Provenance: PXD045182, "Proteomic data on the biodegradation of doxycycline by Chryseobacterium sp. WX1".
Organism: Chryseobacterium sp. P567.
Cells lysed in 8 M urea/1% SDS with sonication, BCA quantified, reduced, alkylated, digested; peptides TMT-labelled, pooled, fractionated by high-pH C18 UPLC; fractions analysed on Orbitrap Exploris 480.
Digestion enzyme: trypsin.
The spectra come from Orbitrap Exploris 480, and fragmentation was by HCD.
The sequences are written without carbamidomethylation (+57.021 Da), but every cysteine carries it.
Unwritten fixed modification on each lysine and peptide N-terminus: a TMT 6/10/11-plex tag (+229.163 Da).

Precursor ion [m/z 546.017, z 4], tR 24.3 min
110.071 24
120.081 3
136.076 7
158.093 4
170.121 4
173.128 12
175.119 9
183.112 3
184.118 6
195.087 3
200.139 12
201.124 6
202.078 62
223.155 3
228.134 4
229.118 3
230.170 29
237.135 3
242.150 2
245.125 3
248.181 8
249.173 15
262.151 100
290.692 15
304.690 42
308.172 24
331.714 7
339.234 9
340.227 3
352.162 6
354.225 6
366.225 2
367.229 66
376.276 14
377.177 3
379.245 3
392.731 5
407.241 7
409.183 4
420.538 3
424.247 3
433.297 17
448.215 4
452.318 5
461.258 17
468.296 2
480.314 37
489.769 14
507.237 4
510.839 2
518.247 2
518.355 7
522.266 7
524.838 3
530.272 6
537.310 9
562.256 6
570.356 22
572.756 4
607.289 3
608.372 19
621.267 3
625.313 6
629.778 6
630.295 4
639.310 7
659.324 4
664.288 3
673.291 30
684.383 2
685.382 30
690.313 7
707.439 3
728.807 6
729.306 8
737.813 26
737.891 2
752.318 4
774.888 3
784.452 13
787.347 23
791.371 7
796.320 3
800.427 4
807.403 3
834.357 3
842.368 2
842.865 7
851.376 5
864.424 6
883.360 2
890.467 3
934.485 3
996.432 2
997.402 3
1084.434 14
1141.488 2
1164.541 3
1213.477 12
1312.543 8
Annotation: no ion series assigned
Likeliest peptide: not identified
Observed mass: 2180.039 Da